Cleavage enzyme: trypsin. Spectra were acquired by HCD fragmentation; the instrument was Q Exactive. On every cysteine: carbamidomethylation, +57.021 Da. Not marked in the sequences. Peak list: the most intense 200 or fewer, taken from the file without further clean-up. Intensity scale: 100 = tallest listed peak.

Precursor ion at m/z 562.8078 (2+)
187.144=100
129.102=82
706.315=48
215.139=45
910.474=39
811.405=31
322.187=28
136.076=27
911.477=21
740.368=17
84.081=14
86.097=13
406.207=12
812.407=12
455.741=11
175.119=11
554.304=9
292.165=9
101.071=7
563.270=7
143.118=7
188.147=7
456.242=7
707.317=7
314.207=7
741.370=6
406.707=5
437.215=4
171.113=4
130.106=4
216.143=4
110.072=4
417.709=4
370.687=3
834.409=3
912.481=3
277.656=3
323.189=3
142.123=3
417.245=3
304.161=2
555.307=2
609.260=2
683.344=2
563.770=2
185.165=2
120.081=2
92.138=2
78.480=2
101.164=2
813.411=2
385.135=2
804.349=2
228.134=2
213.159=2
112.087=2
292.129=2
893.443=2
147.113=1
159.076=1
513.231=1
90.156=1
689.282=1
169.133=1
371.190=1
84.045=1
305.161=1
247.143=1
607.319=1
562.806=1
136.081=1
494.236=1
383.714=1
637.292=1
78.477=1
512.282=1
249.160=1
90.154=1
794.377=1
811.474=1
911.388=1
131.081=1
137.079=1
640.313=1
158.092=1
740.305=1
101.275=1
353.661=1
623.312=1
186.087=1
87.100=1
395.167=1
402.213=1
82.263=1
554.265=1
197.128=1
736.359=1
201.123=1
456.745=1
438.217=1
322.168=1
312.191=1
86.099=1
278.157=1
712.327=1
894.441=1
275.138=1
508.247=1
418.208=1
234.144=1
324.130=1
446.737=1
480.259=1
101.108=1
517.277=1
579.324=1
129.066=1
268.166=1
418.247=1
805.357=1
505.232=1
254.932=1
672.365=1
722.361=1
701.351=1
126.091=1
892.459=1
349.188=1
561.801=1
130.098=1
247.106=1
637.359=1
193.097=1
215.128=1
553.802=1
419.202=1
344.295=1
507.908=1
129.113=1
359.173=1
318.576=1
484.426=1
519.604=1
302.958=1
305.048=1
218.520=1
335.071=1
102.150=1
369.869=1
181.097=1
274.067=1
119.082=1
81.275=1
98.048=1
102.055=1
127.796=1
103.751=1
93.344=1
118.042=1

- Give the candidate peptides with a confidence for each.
  * TIVAGEHIER	secure

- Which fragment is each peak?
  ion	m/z
y1	175.12
y2	304.16
y3	417.25
y4	554.30
y5	683.34
y6	740.37
y6^2	370.69
y7	811.41
y7^2	406.21
y8	910.47
y8^2	455.74
y9^2	512.28
b2	215.14
b3	314.21
y1-NH3	158.09
y6-H2O	722.36
y7-NH3	794.38
y8-H2O	892.46
y8-NH3	893.44
y8-H2O^2	446.74
b2-H2O	197.13
a2	187.14
prec-H2O^2	553.80
prec^2	562.81
internal VA-CO	143.12
internal VA	171.11
internal IV-CO	185.17
internal IV	213.16
internal VAG	228.13
internal GEH	324.13
internal AGEH	395.17
imm(E-H2O)	84.05
imm(L/I)	86.10
imm(E)	102.06
imm(H)	110.07
imm(R-NH3)	112.09
imm(R)	129.11
imm(L/I) 13C	87.10
a2 13C	188.15
b2 13C	216.14
y2 13C	305.16
y6^2 13C	371.19
y7^2 13C	406.71
y3 13C	418.25
y8^2 13C	456.24
y8^2 13C2	456.75
y4 13C	555.31
y6 13C	741.37
y7 13C	812.41
y7 13C2	813.41
y8-NH3 13C	894.44
y8 13C	911.48
y8 13C2	912.48
Likely interfering peptide: AGYKPGDDFR (2+), giving b2 129.07, b3 292.13, y2 322.19, y3 437.22, b5 517.28, y5 609.26, y6 706.32, b8 804.35, y7 834.41